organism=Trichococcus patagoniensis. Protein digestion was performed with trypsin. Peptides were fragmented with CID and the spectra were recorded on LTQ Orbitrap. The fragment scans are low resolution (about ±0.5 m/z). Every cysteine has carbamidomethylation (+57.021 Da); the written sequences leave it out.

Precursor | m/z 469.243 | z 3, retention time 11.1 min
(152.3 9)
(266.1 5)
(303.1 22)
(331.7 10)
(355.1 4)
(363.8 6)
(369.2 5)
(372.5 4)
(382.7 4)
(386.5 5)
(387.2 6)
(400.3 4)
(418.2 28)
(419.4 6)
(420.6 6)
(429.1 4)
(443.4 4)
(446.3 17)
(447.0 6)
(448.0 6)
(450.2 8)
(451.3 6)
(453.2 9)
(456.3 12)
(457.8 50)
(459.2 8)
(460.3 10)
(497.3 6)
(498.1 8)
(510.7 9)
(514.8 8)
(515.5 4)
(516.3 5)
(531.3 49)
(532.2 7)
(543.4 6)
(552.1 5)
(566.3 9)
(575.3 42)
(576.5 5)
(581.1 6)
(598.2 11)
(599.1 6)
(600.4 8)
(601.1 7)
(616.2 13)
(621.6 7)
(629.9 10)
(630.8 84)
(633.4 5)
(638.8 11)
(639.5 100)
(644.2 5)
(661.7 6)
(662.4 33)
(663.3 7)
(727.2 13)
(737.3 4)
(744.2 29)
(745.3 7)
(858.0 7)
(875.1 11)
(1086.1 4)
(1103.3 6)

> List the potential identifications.
KQEETQMLDRK, 0.99

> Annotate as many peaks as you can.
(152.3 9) [y2(2+)]
(266.1 5) [y4(2+)]
(303.1 22) [y2]
(331.7 10) [y5(2+)]
(355.1 4) [none]
(363.8 6) [none]
(369.2 5) [b3-17]
(372.5 4) [b6(2+)]
(382.7 4) [none]
(386.5 5) [none]
(387.2 6) [none]
(400.3 4) [none]
(418.2 28) [y3]
(419.4 6) [none]
(420.6 6) [none]
(429.1 4) [none]
(443.4 4) [none]
(446.3 17) [y7(2+)]
(447.0 6) [none]
(448.0 6) [none]
(450.2 8) [none]
(451.3 6) [none]
(453.2 9) [none]
(456.3 12) [none]
(457.8 50) [none]
(459.2 8) [none]
(460.3 10) [none]
(497.3 6) [none]
(498.1 8) [none]
(510.7 9) [y8(2+)]
(514.8 8) [none]
(515.5 4) [none]
(516.3 5) [none]
(531.3 49) [y4]
(532.2 7) [y4+i]
(543.4 6) [none]
(552.1 5) [none]
(566.3 9) [y9-18(2+)]
(575.3 42) [y9(2+)]
(576.5 5) [none]
(581.1 6) [none]
(598.2 11) [b5-18]
(599.1 6) [none]
(600.4 8) [none]
(601.1 7) [none]
(616.2 13) [b5]
(621.6 7) [none]
(629.9 10) [none]
(630.8 84) [b10(2+)]
(633.4 5) [none]
(638.8 11) [none]
(639.5 100) [y10(2+)]
(644.2 5) [none]
(661.7 6) [none]
(662.4 33) [y5]
(663.3 7) [y5+i]
(727.2 13) [none]
(737.3 4) [none]
(744.2 29) [b6]
(745.3 7) [b6+i]
(858.0 7) [none]
(875.1 11) [none]
(1086.1 4) [none]
(1103.3 6) [b9]

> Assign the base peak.
m/z 639.5 is labelled y10(2+), which refers to the last 10 residues (QEETQMLDRK), charge 2+.

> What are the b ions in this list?
b5, b6, b9 and b10.

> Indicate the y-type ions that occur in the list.
y2, y3, y4, y5, y7, y8, y9 and y10.

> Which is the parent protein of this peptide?
Uncharacterized protein YacL (C8U37_11172, A0A2T5IJJ4), residues 146 to 156.